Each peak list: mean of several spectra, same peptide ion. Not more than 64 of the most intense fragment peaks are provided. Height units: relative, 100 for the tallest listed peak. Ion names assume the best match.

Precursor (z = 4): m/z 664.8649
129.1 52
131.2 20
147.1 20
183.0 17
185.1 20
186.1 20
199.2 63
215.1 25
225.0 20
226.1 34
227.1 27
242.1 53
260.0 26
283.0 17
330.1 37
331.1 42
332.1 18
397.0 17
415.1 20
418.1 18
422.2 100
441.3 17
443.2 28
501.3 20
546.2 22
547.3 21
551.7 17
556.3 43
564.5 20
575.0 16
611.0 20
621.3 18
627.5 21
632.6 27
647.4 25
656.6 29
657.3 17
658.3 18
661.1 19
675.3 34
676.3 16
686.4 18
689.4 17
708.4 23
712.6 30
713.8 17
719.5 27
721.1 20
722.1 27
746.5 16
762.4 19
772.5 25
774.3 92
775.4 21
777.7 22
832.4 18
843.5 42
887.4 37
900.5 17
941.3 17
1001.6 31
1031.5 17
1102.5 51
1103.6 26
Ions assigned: y1 +K 147.1; y3 +PS 331.1; y5 +PK 556.3; y6 +T 657.3; y7 +D 772.5; y8 +Q 900.5; y10 +TT 1102.5; y13(2+) +AEI 708.4; y15(2+) +TF 832.4; y20(3+) 719.5; y21(3+) +K 762.4; b2 +IQ 242.1; b4 +MK 501.3; b11(2+) 621.3; y1-H2O 129.1; b2-NH3 225.0; b13-H2O(2+) 712.6; y9 or y18(2+) 1001.6; y10 M+1 1103.6
Likeliest peptide: IQMKPGKPLTFAEITTQDTPKPSK [0.99]
Modified residues: none; Elemental formula: C119H198N30O36S; Monoisotopic mass: 2655.4306 Da; Cleavages seen: 12 of 23

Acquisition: Organism of origin: Zea mays. The fragmentation method was HCD. Fragment tolerance: 0.5 m/z.